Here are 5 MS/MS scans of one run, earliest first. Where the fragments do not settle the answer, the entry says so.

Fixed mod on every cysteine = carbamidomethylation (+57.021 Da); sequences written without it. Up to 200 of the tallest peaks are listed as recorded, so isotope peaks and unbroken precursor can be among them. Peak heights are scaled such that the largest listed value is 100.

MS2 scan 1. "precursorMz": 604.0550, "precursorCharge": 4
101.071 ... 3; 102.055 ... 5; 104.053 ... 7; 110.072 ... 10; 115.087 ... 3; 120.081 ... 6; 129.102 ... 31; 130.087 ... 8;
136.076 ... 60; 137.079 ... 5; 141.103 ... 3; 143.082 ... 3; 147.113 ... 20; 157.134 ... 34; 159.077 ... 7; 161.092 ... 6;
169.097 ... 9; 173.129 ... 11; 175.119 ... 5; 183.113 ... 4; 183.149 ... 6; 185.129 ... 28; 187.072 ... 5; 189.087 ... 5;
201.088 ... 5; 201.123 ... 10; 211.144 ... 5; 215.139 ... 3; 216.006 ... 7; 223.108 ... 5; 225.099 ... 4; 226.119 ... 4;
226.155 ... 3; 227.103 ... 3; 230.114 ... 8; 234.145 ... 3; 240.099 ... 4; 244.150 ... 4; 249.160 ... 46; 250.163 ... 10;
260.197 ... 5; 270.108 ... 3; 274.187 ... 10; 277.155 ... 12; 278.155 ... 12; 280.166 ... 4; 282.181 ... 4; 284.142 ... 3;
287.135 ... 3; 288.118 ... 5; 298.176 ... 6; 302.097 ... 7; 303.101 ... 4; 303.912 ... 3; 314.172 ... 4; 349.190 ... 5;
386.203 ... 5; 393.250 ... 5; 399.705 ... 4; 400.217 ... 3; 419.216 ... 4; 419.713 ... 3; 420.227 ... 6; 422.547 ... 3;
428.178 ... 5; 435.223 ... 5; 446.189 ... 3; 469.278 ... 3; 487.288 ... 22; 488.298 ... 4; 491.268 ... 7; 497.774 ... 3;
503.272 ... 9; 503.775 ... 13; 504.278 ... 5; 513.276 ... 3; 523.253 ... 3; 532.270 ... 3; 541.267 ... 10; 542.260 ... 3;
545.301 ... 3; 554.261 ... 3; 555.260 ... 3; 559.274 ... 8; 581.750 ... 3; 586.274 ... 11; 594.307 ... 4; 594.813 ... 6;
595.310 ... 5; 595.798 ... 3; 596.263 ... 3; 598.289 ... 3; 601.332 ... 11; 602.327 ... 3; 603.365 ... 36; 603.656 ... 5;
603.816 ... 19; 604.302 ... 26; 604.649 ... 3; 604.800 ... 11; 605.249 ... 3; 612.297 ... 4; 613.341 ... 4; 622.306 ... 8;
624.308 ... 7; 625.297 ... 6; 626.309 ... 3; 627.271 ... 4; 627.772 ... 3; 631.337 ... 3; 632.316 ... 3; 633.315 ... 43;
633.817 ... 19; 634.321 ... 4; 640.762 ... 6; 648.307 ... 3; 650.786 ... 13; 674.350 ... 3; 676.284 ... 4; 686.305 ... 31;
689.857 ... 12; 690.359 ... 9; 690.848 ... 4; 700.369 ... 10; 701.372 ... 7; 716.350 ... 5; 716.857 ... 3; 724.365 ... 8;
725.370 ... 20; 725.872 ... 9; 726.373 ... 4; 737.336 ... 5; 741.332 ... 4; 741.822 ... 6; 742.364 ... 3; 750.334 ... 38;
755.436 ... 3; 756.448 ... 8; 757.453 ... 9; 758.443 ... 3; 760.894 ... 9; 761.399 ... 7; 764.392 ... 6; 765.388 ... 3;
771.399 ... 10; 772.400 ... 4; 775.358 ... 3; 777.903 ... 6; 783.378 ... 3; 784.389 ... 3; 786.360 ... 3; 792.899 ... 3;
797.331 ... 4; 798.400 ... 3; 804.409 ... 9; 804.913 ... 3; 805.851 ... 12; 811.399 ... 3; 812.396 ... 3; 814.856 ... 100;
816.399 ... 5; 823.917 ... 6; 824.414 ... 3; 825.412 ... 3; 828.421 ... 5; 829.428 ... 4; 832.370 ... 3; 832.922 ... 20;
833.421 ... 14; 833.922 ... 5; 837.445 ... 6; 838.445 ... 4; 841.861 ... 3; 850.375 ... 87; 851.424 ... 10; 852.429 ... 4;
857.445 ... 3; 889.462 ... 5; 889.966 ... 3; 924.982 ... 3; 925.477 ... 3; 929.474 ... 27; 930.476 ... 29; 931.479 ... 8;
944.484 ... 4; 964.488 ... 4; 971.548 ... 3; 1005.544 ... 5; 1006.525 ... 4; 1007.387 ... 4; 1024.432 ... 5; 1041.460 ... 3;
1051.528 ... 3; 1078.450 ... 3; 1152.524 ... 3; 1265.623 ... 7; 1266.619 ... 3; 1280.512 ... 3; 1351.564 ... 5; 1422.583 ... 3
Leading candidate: TSEANHD[Dehydrated]SSLKPLSISYNPATAK - outside chance / TSEANHDS[Dehydrated]SLKPLSISYNPATAK - outside chance / TSEANHDSS[Dehydrated]LKPLSISYNPATAK - outside chance / TSE[Dehydrated]ANHDSSLKPLSISYNPATAK - outside chance
Ions assigned (top candidate):
ion	m/z
Imm-E	102.055
Imm-H	110.072
y1-18	129.102
y1-17	130.087
Imm-Y	136.076
Imm-Y iso1	137.079
y1	147.113
a2	161.092
b2	189.087
y2-17	201.123
y5^2	244.150
y5-18	469.278
y5	487.288
y6	601.332
b12^2	625.297
y12^2	631.337
b14-18^2	716.350
b14-18^2 iso1	716.857
y7	764.392
y22^3	771.399
b16-18^2	816.399
b16^2	825.412
y8	851.424
y8 iso1	852.429
b10	1024.432
y10	1051.528
b11	1152.524

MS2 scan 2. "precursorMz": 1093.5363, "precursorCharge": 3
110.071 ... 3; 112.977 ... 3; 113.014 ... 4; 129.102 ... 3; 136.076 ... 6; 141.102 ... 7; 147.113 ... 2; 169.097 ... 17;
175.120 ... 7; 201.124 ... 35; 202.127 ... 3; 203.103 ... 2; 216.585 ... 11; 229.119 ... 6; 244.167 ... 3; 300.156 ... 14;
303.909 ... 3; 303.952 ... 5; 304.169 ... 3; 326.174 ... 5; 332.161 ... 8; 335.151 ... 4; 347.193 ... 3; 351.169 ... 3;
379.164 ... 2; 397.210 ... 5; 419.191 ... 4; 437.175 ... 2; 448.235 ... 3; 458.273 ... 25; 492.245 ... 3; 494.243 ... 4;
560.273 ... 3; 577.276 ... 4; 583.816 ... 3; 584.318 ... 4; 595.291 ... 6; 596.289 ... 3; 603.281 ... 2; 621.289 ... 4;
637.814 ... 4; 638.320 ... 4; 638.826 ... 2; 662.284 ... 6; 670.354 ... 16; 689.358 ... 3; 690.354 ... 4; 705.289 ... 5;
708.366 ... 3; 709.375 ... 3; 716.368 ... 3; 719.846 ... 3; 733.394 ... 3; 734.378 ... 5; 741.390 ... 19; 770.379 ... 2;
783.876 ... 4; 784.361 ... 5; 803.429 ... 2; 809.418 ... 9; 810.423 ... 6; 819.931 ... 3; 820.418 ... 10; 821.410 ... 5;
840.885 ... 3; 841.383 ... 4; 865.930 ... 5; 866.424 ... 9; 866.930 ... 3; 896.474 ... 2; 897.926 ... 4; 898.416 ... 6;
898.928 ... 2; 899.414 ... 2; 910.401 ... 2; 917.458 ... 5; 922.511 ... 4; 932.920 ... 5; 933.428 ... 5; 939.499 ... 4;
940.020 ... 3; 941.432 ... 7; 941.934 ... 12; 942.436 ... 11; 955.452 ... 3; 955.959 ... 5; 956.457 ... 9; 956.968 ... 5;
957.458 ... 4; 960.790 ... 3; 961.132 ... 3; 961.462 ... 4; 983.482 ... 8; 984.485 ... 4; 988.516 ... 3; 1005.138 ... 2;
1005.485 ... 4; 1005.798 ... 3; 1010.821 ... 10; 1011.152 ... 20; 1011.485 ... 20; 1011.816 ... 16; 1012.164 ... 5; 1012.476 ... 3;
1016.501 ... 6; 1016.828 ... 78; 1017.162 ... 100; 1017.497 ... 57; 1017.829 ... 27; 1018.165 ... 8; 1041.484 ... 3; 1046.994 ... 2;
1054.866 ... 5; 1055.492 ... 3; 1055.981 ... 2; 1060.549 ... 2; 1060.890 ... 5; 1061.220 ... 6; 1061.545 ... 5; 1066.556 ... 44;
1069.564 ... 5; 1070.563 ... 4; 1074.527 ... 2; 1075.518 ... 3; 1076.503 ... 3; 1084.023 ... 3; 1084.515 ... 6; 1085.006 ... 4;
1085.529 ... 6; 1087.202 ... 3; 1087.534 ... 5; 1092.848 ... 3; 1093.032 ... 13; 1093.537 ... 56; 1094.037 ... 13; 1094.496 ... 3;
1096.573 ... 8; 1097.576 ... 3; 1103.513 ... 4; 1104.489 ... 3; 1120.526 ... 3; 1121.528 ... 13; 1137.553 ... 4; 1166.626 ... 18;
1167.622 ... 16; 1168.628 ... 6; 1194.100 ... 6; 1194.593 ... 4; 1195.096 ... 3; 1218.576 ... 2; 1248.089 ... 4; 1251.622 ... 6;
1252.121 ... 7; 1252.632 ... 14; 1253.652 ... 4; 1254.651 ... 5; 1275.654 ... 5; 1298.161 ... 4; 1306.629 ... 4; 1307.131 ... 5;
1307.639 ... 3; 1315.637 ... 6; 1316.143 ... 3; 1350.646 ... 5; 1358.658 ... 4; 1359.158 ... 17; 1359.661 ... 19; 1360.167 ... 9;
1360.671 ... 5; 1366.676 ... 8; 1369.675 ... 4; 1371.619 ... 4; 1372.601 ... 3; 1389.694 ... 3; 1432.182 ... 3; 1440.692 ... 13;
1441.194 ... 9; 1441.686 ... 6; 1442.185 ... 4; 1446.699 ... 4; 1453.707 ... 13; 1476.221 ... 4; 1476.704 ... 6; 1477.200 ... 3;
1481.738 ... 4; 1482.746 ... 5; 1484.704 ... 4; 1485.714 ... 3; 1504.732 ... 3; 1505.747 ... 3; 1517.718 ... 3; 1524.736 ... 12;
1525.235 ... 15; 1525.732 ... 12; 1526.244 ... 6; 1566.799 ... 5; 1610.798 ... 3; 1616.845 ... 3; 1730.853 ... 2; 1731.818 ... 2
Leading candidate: DIPAYSQDTFKVHYENN[Deamidated]SPFLTITSMTR isolated at M+2 - uncertain / DIPAYSQDTFKVHYEN[Deamidated]NSPFLTITSMTR isolated at M+2 - outside chance / DIPAYSQ[Deamidated]DTFKVHYENNSPFLTITSMTR isolated at M+2 - outside chance
Ions assigned (top candidate):
ion	m/z
Imm-H	110.071
Imm-Y	136.076
y1	175.120
a2	201.124
a2 iso1	202.127
b2	229.119
b3	326.174
internal PAY	332.161
internal YSQ	379.164
b4	397.210
internal DTFK	492.245
y4	494.243
b5	560.273
y5-18	577.276
y10^2	583.816
y10^2 iso1	584.318
y5	595.291
internal PAYSQD	662.284
y6-18	690.354
y6	708.366
y6 iso1	709.375
y7	809.418
y7 iso1	810.423
b15^2	897.926
y8	922.511
y16^2	956.457
b17^2	1012.476
y26^3	1016.828
y26^3 iso1	1017.162
y26^3 iso2	1017.497
y26^3 iso3	1017.829
y9	1069.564
y9 iso1	1070.563
p-17^3	1087.202
p-17^3 iso1	1087.534
b19^2	1104.489
y10	1166.626
y10 iso1	1167.622
y10 iso2	1168.628
y20^2	1194.100
y20^2 iso1	1194.593
y20^2 iso2	1195.096
y21^2	1251.622
y21^2 iso1	1252.121
y21^2 iso2	1252.632
y11	1253.652
y11 iso1	1254.651
y22-18^2	1306.629
y22-18^2 iso1	1307.131
y22-18^2 iso2	1307.639
y22^2	1315.637
y22^2 iso1	1316.143
y23-17^2	1350.646
y23^2	1359.158
y23^2 iso1	1359.661
y23^2 iso2	1360.167
y23^2 iso3	1360.671
y24-17^2	1432.182
y24^2	1440.692
y24^2 iso1	1441.194
y24^2 iso2	1441.686
y24^2 iso3	1442.185
y25^2	1476.221
y13	1482.746
y26^2	1524.736
y26^2 iso1	1525.235
y26^2 iso2	1525.732
y26^2 iso3	1526.244

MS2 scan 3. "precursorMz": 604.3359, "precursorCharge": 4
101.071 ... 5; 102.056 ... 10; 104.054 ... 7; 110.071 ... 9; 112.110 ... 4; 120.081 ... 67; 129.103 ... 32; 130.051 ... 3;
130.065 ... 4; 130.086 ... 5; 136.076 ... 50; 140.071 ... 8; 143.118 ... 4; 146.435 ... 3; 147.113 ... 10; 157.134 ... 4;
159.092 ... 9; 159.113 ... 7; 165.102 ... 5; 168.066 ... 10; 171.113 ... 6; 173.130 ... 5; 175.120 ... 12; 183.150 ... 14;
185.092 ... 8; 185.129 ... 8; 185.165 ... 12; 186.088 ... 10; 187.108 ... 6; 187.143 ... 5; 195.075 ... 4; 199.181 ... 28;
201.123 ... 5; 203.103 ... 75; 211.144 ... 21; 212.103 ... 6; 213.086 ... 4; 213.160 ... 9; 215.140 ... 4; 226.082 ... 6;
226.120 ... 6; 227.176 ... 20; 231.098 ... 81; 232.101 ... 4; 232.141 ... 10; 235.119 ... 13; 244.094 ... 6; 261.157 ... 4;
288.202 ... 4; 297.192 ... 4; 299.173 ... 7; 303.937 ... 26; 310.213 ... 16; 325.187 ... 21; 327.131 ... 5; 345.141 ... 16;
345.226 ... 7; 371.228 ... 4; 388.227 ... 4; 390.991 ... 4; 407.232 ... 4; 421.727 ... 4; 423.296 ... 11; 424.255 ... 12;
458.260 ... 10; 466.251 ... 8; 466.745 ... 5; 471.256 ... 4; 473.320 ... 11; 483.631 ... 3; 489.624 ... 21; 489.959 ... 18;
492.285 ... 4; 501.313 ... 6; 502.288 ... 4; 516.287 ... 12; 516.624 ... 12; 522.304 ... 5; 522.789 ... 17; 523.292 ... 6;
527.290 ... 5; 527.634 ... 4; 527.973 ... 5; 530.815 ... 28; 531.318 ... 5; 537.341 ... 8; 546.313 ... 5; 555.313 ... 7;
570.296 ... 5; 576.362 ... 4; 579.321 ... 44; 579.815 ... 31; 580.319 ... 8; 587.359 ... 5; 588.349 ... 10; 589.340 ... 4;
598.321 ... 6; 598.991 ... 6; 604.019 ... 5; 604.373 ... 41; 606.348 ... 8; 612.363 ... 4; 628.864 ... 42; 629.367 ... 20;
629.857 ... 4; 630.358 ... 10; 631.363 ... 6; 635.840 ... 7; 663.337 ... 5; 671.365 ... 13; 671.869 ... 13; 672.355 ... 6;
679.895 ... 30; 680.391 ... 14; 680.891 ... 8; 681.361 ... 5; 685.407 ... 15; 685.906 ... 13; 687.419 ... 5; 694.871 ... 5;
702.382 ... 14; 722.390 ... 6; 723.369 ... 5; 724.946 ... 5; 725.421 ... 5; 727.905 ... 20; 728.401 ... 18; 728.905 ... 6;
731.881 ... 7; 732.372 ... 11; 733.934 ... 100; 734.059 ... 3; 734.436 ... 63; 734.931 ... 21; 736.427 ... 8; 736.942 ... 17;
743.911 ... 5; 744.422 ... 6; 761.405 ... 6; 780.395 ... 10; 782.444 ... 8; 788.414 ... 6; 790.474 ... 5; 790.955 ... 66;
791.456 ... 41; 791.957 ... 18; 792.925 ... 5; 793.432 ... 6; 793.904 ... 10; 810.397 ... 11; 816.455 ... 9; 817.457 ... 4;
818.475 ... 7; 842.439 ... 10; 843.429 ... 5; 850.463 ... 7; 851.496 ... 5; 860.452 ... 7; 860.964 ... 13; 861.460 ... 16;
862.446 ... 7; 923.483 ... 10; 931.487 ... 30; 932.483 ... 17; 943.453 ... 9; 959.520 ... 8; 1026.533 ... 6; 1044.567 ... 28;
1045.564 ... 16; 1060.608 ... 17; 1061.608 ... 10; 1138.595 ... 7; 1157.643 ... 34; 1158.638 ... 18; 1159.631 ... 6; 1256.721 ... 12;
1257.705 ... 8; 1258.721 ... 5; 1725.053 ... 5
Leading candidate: KTVEPFASVIALPHLFSSEVNK isolated at M+1 - probable
Modifications: none
Cleavages seen: 13 of 21
Ions assigned:
ion	m/z
Imm-E	102.056
Imm-H	110.071
Imm-F	120.081
y1-18	129.103
y1-17	130.086
y1	147.113
y2	261.157
b8-18^2	421.727
b4	458.260
y4-18	471.256
b5	555.313
y10-18^2	570.296
b12^2	628.864
b12^2 iso1	629.367
y11^2	635.840
y6	663.337
y12^2	671.365
y12^2 iso1	671.869
b6	702.382
y13^2	727.905
y13^2 iso1	728.401
y13^2 iso2	728.905
y7	810.397
b8-18	842.439
b8-17	843.429
b8	860.452
b8 iso1	861.460
y8	923.483
b9	959.520
b12	1256.721

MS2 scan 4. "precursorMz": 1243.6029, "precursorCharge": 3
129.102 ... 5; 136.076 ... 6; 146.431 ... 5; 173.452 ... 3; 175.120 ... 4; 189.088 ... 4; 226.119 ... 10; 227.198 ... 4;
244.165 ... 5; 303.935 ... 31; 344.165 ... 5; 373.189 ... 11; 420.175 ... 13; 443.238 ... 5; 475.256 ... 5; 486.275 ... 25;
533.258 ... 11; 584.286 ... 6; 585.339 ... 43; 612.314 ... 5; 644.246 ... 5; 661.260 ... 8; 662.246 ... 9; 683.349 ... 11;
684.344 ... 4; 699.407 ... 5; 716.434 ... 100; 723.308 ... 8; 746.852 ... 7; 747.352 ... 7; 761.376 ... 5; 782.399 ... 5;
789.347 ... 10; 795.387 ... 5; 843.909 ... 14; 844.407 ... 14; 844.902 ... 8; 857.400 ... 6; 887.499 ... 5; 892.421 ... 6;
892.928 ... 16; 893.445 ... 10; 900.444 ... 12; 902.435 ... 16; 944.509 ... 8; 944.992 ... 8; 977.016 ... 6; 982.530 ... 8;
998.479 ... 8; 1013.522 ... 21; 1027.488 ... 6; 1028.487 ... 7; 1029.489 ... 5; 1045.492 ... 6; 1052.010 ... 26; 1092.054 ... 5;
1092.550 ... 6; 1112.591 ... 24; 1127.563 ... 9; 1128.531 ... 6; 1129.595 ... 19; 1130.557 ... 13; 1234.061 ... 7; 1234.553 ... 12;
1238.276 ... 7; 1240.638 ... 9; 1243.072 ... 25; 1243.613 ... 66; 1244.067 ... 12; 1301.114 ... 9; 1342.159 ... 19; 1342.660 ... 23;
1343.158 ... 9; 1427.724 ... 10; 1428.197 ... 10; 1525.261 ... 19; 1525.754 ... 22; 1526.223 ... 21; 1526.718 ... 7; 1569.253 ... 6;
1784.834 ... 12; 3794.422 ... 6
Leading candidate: TSMGNTSPVGIGGEQEGSSPTATLEVLSDSLLHNVDK isolated at M+1 - uncertain
Ions assigned:
ion	m/z
y1-18	129.102
b2	189.088
y4	475.256
y5	612.314
b7-18	661.260
b7-17	662.246
b11-18	1027.488
b11-17	1028.487
b11-17 iso1	1029.489
b11	1045.492
y21^2	1092.054
y21^2 iso1	1092.550
y10	1127.563
y11	1240.638
y26^2	1342.159
y26^2 iso1	1342.660
y26^2 iso2	1343.158
y30^2	1525.261
y30^2 iso1	1525.754

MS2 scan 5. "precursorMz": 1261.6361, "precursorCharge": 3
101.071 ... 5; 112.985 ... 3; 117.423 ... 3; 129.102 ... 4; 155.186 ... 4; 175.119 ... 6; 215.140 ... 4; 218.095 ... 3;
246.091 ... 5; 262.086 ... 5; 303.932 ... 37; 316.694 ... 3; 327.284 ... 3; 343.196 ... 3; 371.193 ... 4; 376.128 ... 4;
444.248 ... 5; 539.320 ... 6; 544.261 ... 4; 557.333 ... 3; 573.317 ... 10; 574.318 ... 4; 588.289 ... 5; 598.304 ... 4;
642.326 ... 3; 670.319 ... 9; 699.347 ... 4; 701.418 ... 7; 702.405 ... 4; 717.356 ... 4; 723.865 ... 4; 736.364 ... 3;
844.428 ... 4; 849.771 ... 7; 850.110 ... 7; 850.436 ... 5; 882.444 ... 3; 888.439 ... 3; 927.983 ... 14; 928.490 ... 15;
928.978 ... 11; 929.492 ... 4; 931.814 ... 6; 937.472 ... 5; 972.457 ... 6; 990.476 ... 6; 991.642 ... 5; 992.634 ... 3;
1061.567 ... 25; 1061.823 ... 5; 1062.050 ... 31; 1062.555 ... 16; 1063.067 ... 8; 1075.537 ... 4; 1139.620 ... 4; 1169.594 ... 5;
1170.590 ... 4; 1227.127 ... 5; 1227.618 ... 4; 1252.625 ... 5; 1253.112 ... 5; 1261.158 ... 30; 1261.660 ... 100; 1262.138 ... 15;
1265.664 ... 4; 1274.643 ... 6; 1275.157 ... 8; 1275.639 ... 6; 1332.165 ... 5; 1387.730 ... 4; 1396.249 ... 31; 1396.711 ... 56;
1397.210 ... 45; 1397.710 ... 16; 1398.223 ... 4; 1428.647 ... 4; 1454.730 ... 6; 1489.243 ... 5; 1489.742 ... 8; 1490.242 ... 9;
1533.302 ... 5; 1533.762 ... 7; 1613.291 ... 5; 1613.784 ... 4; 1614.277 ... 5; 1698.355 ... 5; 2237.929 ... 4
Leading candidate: TLQTLCSWPGGQ[Deamidated]SSGVPGLPALQGALEAMGDKPPGFR isolated at M+1 - favoured / TLQTLCSWPGGQSSGVPGLPALQGALEAMGDKPPGFR isolated at M+2 - outside chance
Ions assigned (top candidate):
ion	m/z
Imm-Q	101.071
y1	175.119
b2	215.140
b3	343.196
internal GALE	371.193
b4	444.248
b5-18	539.320
b5	557.333
y5	573.317
y5 iso1	574.318
b6-18	699.347
y6	701.418
b6	717.356
y18^2	927.983
y18^2 iso1	928.490
b8-18	972.457
b8	990.476
y21^2	1061.567
y10	1075.537
y23^2	1139.620
y36^3	1227.618
y29^2	1396.711
y29^2 iso1	1397.210
y29^2 iso2	1397.710
y29^2 iso3	1398.223
y32^2	1613.291
y32^2 iso1	1613.784
y32^2 iso2	1614.277

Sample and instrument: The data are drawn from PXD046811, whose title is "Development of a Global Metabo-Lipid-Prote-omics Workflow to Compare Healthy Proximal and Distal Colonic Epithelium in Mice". This sample is of Mus musculus origin. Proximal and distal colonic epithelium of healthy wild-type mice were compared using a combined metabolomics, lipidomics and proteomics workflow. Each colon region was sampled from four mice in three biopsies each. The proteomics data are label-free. Recorded for this sample: genotype: wild type; health: healthy. Peptides were produced with trypsin as the protease. MS/MS on Q Exactive HF-X, fragmentation by HCD.